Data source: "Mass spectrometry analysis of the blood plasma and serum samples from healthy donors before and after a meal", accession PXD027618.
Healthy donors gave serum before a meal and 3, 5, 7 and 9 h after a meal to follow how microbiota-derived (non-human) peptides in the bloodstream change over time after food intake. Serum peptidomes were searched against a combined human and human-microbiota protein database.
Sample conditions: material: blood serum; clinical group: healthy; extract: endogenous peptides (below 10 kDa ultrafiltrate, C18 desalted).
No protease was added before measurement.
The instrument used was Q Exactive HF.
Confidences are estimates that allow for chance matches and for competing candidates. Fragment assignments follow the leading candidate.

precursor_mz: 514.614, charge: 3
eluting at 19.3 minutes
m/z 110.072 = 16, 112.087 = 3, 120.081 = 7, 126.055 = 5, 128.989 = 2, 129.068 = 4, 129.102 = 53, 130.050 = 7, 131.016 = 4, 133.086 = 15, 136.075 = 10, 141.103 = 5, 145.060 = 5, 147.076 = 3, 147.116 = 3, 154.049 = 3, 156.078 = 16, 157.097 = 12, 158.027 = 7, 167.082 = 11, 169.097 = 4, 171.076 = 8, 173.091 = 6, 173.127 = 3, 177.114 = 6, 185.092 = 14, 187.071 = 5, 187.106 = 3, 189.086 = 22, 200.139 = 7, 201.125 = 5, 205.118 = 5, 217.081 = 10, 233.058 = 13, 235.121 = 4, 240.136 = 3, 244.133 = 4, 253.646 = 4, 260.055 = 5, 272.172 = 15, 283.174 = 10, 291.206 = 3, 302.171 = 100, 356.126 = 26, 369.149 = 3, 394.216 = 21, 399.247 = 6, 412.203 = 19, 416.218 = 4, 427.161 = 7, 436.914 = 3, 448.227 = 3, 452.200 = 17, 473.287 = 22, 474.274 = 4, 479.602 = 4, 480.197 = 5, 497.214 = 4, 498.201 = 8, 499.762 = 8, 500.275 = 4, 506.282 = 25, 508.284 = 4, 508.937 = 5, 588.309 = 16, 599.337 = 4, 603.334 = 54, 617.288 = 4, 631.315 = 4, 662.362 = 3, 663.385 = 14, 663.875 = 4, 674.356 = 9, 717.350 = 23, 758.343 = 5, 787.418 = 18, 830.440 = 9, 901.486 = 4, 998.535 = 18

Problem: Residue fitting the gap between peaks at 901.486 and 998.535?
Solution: The distance between the peaks is 97.049, which fits the residue mass of proline (P), 97.053.

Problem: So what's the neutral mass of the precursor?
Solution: Mass (neutral) 1540.820 Da, computed as (m/z − 1.00728) × 3.

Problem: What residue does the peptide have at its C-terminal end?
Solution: That is glycine (G).

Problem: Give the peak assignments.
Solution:
| m/z | ion |
|---|---|
| 112.087 | imm(R-NH3) |
| 173.091 | b3^2 |
| 187.071 | y2-NH3 |
| 189.086 | a2 |
| 217.081 | b2 |
| 416.218 | b4 |
| 473.287 | y4 |
| 499.762 | y9^2 |
| 508.937 | prec-NH3^3 |
| 588.309 | y5 |
| 599.337 | y11^2 |
| 663.385 | y12^2 |
| 717.350 | y6 |
| 830.440 | y7 |
| 901.486 | y8 |
| 998.535 | y9 |

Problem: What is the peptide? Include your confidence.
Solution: SEKAKPALEDLRQG [99%]